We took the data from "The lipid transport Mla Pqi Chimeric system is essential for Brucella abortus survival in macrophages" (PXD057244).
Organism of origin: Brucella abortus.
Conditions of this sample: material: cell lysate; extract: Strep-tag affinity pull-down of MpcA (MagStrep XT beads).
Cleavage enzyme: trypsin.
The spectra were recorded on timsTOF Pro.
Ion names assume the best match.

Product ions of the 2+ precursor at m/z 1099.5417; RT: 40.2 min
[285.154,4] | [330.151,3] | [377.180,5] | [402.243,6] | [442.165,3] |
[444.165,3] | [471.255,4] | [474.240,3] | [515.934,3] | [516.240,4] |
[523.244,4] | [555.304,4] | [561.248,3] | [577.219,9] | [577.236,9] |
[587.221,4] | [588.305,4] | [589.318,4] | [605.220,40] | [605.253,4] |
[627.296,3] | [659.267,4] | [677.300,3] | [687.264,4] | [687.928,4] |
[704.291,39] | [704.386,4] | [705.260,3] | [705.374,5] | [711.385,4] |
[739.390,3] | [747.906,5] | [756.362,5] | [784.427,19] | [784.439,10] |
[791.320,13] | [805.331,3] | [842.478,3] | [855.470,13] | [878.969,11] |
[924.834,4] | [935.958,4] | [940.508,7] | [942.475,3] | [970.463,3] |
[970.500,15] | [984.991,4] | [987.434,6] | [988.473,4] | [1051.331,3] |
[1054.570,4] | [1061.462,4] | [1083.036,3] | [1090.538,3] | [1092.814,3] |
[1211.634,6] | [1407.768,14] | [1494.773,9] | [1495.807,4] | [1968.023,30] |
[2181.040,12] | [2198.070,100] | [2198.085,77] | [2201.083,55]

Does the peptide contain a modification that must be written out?
Nope.

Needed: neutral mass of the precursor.
The expression (m/z − 1.00728) × 2 evaluates to 2197.069 Da.

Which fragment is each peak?
402.243 -> y3; 588.305 -> y5; 784.427 -> y7; 855.470 -> y8; 970.500 -> y9; 1211.634 -> y11; 1407.768 -> y13; 704.386 -> y13²⁺; 1494.773 -> y14; 747.906 -> y14²⁺; 878.969 -> y16²⁺; 1968.023 -> y18; 442.165 -> b4; 605.220 -> b5; 704.291 -> b6; 791.320 -> b7; 987.434 -> b9; 739.390 -> y14-NH3²⁺; 587.221 -> b5-H2O; 687.264 -> b6-NH3; 1090.538 -> p-H2O²⁺; 2198.070 -> p; 377.180 -> internal NYV

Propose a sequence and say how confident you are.
DDPNYVSPVLQDAPVADNIR (almost certain, 99%)

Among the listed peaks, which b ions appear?
b4, b5, b6, b7 and b9.

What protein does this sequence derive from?
Lipoprotein (BruAb2_0198, Q579P2), residues 111 to 130.